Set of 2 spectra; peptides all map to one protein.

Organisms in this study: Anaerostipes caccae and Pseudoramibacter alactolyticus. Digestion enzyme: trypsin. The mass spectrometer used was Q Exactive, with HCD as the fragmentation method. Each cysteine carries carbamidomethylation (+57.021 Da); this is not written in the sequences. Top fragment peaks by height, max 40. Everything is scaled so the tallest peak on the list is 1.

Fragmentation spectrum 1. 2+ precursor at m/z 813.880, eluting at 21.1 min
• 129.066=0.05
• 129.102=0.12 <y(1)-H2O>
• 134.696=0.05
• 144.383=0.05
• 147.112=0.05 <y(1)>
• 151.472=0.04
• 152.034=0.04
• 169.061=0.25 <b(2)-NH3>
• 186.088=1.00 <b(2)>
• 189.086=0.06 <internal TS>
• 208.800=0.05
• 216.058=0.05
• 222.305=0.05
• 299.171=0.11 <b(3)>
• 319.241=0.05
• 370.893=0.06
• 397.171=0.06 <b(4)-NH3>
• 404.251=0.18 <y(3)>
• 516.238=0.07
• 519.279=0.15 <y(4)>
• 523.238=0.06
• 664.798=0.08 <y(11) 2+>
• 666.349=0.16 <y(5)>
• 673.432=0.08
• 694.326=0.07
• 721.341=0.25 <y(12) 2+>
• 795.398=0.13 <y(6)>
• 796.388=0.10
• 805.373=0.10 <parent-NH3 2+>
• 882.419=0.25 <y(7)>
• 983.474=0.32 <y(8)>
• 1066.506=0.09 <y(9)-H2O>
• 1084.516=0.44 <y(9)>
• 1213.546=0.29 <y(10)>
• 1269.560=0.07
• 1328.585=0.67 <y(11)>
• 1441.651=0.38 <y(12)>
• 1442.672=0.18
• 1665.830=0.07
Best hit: GQLDETTSEFDKEK (99%)

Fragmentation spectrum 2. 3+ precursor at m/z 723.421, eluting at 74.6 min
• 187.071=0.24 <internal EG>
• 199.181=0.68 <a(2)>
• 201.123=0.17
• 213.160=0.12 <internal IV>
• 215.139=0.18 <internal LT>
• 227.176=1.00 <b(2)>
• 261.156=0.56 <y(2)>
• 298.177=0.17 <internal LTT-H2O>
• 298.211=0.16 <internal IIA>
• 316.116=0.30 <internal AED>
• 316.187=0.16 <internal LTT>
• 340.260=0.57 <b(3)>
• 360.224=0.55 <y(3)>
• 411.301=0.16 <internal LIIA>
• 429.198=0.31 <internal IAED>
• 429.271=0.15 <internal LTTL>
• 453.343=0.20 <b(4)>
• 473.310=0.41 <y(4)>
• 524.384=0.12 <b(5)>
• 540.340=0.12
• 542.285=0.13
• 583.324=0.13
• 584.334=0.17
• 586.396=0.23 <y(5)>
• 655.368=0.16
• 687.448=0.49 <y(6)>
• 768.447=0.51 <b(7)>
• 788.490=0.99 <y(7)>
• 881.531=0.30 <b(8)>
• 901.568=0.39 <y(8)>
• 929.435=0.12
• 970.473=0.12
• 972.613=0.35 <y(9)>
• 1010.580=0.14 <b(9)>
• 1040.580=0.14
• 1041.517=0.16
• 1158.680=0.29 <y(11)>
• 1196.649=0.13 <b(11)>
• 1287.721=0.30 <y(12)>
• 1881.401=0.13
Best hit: LLIIAEDIEGEALTTLIVNK (99%)

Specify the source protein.
Chaperonin GroEL (groL, B0MGN8, Anaerostipes caccae).

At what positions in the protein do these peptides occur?
LLIIAEDIEGEALTTLIVNK (245-264), GQLDETTSEFDKEK (349-362).

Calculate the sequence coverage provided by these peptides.
6% of the sequence (34 out of 542 residues).